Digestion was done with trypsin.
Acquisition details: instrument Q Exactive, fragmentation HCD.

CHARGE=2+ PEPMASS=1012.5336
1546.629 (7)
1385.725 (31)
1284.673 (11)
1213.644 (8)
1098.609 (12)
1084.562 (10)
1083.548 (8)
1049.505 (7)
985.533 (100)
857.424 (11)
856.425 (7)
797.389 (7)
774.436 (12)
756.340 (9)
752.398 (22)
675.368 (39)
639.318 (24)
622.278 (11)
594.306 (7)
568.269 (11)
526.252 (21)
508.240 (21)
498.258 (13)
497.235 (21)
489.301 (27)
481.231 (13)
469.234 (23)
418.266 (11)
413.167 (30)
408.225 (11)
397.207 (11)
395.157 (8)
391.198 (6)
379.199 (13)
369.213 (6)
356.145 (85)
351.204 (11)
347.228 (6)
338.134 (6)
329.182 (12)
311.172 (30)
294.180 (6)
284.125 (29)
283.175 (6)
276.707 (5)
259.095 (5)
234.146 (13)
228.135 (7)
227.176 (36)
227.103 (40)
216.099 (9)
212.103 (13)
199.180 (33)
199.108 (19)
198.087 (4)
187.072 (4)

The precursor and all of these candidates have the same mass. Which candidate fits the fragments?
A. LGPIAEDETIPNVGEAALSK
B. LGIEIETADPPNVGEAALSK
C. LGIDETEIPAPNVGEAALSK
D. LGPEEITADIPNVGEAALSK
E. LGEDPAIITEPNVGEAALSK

Answer: D
Matched fragment ions of the b and y series: 8 for A, 7 for B, 7 for C, 13 for D and 7 for E.

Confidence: 0.99
Marked peaks: 234.146 -> y2+, 284.125 -> int GPE, 311.172 -> int PNV, 338.134 -> int PEE-H2O, 347.228 -> y3+, 356.145 -> int PEE, 369.213 -> a4+, 379.199 -> b4-H2O+, 397.207 -> b4+, 413.167 -> int GPEE, 418.266 -> y4+, 489.301 -> y5+, 497.235 -> int PNVGE, 498.258 -> a5+, 508.240 -> b5-H2O+, 526.252 -> b5+, 568.269 -> int PNVGEA, 675.368 -> y7+, 774.436 -> y8+, 985.533 -> y10+, 1098.609 -> y11+, 1213.644 -> y12+, 1284.673 -> y13+, 1385.725 -> y14+